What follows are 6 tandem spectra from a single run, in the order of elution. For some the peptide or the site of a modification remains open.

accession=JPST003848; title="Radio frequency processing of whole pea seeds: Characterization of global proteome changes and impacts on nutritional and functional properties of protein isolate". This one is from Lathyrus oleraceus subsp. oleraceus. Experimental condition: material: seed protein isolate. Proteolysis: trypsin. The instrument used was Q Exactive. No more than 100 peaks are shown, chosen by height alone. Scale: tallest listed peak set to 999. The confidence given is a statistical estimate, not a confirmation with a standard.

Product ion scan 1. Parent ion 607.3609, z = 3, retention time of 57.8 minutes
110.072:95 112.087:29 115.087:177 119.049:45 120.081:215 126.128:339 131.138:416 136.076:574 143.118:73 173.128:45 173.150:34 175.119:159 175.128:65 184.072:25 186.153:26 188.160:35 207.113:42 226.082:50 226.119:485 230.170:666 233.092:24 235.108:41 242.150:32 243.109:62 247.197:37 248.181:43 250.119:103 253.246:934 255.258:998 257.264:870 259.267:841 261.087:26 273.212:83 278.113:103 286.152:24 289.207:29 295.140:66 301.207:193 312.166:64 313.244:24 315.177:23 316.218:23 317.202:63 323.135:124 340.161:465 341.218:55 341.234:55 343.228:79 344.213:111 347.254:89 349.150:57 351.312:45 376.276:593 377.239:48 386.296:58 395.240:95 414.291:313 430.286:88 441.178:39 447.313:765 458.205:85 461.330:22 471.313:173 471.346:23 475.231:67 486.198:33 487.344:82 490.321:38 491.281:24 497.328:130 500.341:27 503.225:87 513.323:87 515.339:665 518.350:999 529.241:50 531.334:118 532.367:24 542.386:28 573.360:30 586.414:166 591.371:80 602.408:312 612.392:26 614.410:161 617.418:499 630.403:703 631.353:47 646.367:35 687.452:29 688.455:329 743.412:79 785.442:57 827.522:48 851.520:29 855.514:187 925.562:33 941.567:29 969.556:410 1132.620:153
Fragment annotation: 376.276 = y1 +K[+229.1629]; 447.313 = y2 +A; 518.350 = y3 +A; 617.418 = y4 +V; 688.455 = y5 +A; 851.520 = y6 +Y; 301.207 = b1 +[+229.1629]-A; 414.291 = b2 +L; 515.339 = b3 +T; 614.410 = b4 +V; 855.514 = b6 +P[+15.9949]Q; 969.556 = b7 +N; 1132.620 = b8 +Y; 430.286 = y2-NH3; 500.341 = y3-H2O; 497.328 = b3-H2O; 273.212 = a1; 386.296 = a2; 487.344 = a3; 586.414 = a4; 827.522 = a6; 941.567 = a7; 242.150 = int. AVA; 349.150 = int. NYA; 136.076 = immonium Y; 230.170 = cleaved tag; 126.128 = reporter ion; 131.138 = reporter ion
Assignment: [+229.1629]-ALTVP[+15.9949]QNYAVAAK[+229.1629] (very low, 30%)
Precursor neutral mass: 1819.061 Da

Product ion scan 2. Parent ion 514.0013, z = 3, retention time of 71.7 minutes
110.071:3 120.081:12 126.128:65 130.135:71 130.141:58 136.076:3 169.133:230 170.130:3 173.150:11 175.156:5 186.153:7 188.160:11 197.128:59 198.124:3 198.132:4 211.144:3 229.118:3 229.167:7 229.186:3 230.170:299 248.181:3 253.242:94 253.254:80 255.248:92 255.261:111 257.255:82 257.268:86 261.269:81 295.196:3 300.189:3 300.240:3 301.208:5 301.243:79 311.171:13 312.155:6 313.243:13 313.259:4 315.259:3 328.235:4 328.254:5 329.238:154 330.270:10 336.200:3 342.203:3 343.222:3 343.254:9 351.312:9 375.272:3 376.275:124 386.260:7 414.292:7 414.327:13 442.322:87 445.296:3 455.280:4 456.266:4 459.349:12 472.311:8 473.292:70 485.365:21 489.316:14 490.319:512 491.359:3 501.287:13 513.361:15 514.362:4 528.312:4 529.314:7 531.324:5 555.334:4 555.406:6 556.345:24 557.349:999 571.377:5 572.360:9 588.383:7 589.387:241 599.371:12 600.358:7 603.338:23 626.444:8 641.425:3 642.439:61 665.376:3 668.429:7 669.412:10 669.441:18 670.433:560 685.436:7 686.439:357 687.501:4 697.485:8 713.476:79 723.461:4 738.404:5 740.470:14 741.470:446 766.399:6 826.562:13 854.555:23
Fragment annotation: 376.275 = y1 +K[+229.1629]; 490.319 = y2 +N; 589.387 = y3 +V; 295.196 = y3^2; 686.439 = y4 +P; 329.238 = b1 +[+229.1629]-V; 442.322 = b2 +L; 557.349 = b3 +D; 670.433 = b4 +L; 741.470 = b5 +A; 854.555 = b6 +I; 472.311 = y2-H2O; 473.292 = y2-NH3; 571.377 = y3-H2O; 572.360 = y3-NH3; 668.429 = y4-H2O; 669.412 = y4-NH3; 723.461 = b5-H2O; 301.243 = a1; 414.327 = a2; 642.439 = a4; 713.476 = a5; 826.562 = a6; 169.133 = int. PV-CO; 197.128 = int. PV; 211.144 = int. IP; 229.118 = int. LD; 311.171 = int. PVN; 342.203 = int. LDL; 230.170 = cleaved tag; 126.128 = reporter ion; 130.135 = reporter ion; 130.141 = reporter ion; 198.132 = int. PV+i
Assignment: [+229.1629]-VLDLAIPVNK[+229.1629] (very high, 99%)
Calculated monoisotopic mass: 1538.9802 Da
Precursor mass error: +1.2 ppm
Intensity explained: 81%
Precursor neutral mass: 1538.982 Da

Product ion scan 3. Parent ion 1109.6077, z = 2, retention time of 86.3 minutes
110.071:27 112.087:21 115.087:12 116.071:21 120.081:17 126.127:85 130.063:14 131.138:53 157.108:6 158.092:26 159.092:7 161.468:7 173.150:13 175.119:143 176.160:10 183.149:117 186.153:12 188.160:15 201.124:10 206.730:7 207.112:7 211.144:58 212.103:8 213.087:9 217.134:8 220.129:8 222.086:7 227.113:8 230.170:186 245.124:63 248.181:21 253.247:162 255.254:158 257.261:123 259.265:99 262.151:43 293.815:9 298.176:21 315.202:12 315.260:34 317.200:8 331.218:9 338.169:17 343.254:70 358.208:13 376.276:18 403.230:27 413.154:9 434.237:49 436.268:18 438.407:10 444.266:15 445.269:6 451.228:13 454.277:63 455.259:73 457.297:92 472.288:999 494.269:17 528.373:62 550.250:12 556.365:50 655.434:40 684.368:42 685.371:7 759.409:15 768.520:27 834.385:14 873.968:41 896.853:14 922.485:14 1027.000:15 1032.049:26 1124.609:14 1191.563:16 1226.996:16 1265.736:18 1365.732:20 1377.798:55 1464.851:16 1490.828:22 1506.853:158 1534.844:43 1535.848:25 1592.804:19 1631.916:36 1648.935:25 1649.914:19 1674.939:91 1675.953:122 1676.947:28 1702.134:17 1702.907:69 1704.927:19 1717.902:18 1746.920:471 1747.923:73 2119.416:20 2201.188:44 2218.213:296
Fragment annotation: 175.119 = y1 +R; 262.151 = y2 +S; 472.288 = y4 +PI; 684.368 = y6 +PD; 343.254 = b1 +[+229.1629]-L; 457.297 = b2 +N; 556.365 = b3 +V; 655.434 = b4 +V; 768.520 = b5 +L; 1534.844 = b12; 1746.920 = b14 +PD; 157.108 = y1-H2O; 158.092 = y1-NH3; 245.124 = y2-NH3; 358.208 = y3-NH3; 454.277 = y4-H2O; 455.259 = y4-NH3; 315.260 = a1; 528.373 = a3; 1506.853 = a12; 2218.213 = p; 183.149 = int. PI-CO; 201.124 = int. LS; 211.144 = int. PI; 213.087 = int. PD; 298.176 = int. PIS; 112.087 = immonium R-NH3; 159.092 = immonium W; 230.170 = cleaved tag; 126.127 = reporter ion; 131.138 = reporter ion; 685.371 = y6+i; 1535.848 = b12+i; 1747.923 = b14+i
Assignment: [+229.1629]-LNVVLSGATWLEPDPISR with a sodium ion in place of a proton (+21.982 Da); the site is not settled (high, 90%)
Precursor neutral mass: 2217.201 Da

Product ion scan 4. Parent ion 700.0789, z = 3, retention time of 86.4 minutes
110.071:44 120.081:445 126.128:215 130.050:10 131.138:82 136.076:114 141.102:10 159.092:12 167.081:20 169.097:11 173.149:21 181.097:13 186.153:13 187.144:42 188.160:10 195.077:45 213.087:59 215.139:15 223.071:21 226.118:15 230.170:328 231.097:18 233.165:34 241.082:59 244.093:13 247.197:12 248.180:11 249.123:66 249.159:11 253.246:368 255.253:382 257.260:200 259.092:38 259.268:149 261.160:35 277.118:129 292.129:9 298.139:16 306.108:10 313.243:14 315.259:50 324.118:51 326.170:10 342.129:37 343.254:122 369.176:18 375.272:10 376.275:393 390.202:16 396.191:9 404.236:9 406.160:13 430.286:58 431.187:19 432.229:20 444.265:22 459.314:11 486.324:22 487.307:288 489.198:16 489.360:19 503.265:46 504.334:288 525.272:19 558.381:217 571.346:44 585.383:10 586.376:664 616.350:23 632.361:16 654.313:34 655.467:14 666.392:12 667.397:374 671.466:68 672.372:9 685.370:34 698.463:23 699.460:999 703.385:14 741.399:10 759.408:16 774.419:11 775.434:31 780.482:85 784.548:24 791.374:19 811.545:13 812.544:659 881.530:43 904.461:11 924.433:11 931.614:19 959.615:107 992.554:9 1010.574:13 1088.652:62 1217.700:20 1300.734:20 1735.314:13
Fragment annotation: 376.275 = y1 +K[+229.1629]; 504.334 = y2 +Q; 667.397 = y3 +Y; 780.482 = y4 +L; 881.530 = y5 +T; 1010.574 = y6 +E; 343.254 = b1 +[+229.1629]-L; 430.286 = b2 +S; 487.307 = b3 +G; 586.376 = b4 +V; 812.544 = b6 +IL; 959.615 = b7 +F; 1088.652 = b8 +E; 1217.700 = b9 +E; 486.324 = y2-H2O; 992.554 = y6-H2O; 1300.734 = b10-H2O; 315.259 = a1; 459.314 = a3; 558.381 = a4; 784.548 = a6; 931.614 = a7; 187.144 = int. TL-CO; 213.087 = int. ET-H2O; 215.139 = int. TL; 231.097 = int. ET; 233.165 = int. LF-CO; 241.082 = int. EE-H2O; 249.123 = int. FE-CO; 259.092 = int. EE; 261.160 = int. LF; 277.118 = int. FE; 292.129 = int. YQ; 390.202 = int. LFE; 406.160 = int. FEE; 120.081 = immonium F; 136.076 = immonium Y; 230.170 = cleaved tag; 126.128 = reporter ion; 131.138 = reporter ion
Assignment: [+229.1629]-LSGVILFEETLYQK[+229.1629] (very high, 99%)
Calculated monoisotopic mass: 2097.2127 Da
Precursor mass error: +1.0 ppm
Intensity explained: 62%
Precursor neutral mass: 2097.215 Da

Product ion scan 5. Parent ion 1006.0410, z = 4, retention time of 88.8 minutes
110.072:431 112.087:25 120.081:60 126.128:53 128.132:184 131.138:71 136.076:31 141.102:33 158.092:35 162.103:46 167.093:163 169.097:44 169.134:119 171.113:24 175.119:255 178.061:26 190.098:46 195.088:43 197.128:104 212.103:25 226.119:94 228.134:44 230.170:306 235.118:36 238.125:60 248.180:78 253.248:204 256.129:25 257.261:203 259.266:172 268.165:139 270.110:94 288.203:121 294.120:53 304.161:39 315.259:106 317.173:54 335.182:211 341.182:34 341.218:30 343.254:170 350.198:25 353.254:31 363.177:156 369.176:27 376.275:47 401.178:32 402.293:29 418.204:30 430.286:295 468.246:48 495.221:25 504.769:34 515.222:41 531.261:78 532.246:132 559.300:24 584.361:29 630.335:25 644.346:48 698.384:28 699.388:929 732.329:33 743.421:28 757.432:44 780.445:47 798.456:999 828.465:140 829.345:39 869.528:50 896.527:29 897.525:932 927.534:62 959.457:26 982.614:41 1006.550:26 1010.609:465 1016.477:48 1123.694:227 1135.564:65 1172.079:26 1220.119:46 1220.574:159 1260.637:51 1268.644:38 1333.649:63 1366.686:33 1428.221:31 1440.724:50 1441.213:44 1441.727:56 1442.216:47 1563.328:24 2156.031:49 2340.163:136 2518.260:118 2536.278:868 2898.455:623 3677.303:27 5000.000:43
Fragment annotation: nothing assigned
Assignment: unknown
Precursor neutral mass: 4020.135 Da

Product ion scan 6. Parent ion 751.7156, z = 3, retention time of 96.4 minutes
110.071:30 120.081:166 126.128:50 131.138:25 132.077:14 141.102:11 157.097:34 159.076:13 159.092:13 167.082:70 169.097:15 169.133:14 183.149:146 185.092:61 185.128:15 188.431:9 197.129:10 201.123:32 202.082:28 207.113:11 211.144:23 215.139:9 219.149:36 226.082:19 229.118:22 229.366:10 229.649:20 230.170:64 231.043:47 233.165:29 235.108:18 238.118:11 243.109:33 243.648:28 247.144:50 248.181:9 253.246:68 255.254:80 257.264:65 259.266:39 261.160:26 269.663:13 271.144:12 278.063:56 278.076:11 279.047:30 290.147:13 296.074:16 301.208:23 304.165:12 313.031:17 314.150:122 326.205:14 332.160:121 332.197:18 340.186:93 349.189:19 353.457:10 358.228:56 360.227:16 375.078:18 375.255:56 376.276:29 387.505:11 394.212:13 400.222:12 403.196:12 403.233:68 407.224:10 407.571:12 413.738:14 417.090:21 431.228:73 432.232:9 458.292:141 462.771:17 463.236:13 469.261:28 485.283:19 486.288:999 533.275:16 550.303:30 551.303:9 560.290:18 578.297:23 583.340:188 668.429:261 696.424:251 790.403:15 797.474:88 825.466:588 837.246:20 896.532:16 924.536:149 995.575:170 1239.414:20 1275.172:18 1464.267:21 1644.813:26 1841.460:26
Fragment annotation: 296.074 = y2 +QC[+45.9877]; 301.208 = b1 +[+229.1629]-A; 358.228 = b2 +G; 486.288 = b3 +Q; 583.340 = b4 +P; 696.424 = b5 +I; 825.466 = b6 +E; 924.536 = b7 +V; 995.575 = b8 +A; 278.063 = y2-H2O; 279.047 = y2-NH3; 469.261 = b3-NH3; 458.292 = a3; 668.429 = a5; 797.474 = a6; 141.102 = int. AP-CO; 157.097 = int. PS-CO; 159.076 = int. AS; 167.082 = int. PS-H2O; 169.097 = int. AP; 183.149 = int. PI-CO; 185.092 = int. PS; 185.128 = int. LA; 201.123 = int. EV-CO; 202.082 = int. SN; 207.113 = int. SF-CO; 211.144 = int. PI; 219.149 = int. FV-CO; 229.118 = int. EV; 233.165 = int. FL-CO; 235.108 = int. SF; 243.109 = int. NQ; 247.144 = int. FV; 261.160 = int. FL; 314.150 = int. PSF-H2O; 332.160 = int. PSF; 332.197 = int. FLA; 340.186 = int. PIE; 360.227 = int. VFL; 394.212 = int. FVF; 403.196 = int. APSF; 431.228 = int. PSFV; 578.297 = int. PSFVF; 120.081 = immonium F; 230.170 = cleaved tag; 126.128 = reporter ion; 131.138 = reporter ion; 432.232 = int. PSFV+i
Assignment: [+229.1629]-AGQPIEVAPSFVFLASNQC[+45.9877] (high, 90%)
Precursor neutral mass: 2252.125 Da